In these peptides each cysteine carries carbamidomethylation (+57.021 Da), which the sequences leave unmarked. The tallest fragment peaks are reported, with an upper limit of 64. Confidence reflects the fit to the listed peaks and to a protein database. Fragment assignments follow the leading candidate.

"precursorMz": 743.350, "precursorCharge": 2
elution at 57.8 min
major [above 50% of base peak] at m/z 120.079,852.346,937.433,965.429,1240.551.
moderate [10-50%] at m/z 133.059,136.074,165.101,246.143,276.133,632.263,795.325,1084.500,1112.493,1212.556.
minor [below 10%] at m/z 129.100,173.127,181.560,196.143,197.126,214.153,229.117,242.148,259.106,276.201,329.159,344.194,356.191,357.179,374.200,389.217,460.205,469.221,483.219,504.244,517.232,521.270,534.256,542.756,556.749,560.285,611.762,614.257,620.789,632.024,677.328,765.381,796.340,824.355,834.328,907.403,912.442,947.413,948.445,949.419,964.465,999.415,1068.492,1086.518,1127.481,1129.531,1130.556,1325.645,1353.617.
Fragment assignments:
133.06: y1
246.14: y2
374.20: y3
521.27: y4
329.16: b3
517.23: b5
632.26: b6
795.33: b7
852.35: b8
965.43: b9
483.22: b9^2
1112.49: b10
556.75: b10^2
1240.55: b11
620.79: b11^2
1353.62: b12
677.33: b12^2
229.12: y2-NH3
356.19: y3-H2O
357.18: y3-NH3
504.24: y4-NH3
614.26: b6-H2O
834.33: b8-H2O
947.41: b9-H2O
824.36: a8
937.43: a9
1084.50: a10
1212.56: a11
1325.65: a12
214.15: internal-QI-CO
242.15: internal-QI
276.13: internal-FQ
389.22: internal-IFQ
120.08: immonium F
136.07: immonium Y
Likeliest peptide: GDRSTDYGIFQIN
Probability correct: 99%
Formula: C64H96N18O23
Calculated mass: 1484.6896 Da
Explained intensity: 85%
Backbone bonds with an ion: 9 of 12
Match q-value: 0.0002
Taxon: Homo sapiens
Neutral mass: 1484.685 Da
Residues the ladder does not order: G1-R3, S4-T5

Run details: The sample material stems from Homo sapiens. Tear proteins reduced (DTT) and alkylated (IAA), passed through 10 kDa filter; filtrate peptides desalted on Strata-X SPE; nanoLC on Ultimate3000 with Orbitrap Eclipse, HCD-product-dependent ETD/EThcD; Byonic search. The sample: material: tear fluid; extract: endogenous peptides (10 kDa filtrate). No digest: the peptides were measured without adding a protease. MS instrument: Orbitrap Eclipse | fragmentation: HCD.